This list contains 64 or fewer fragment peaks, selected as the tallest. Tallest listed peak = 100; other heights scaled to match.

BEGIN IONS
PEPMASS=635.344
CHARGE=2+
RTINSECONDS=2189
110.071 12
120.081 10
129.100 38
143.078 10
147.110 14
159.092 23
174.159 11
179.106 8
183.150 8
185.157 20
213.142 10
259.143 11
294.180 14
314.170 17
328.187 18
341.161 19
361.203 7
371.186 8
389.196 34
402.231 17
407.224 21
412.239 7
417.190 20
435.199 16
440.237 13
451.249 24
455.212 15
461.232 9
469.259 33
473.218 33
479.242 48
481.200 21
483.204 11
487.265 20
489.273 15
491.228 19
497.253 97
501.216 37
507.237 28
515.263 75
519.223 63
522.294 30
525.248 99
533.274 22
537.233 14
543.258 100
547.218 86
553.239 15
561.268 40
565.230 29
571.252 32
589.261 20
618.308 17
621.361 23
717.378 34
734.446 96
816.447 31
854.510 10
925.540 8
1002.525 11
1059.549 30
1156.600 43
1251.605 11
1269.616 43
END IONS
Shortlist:
1. IPGWVVESPTGK: 90%
Molecular formula: C59H92N14O17
Monoisotopic mass: 1268.6765 Da
Explained intensity: 12%
Bonds covered: 7 of 11
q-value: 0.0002
Residues the ladder does not order: E7-S8, P9-K12
Peak assignments: {"W immonium": 159.092, "a2": 183.150, "y4": 402.231, "y6": 618.308, "y7": 717.378, "y8": 816.447, "y9": 1002.525, "y10": 1059.549, "y11": 1156.600}

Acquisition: Digestion: trypsin.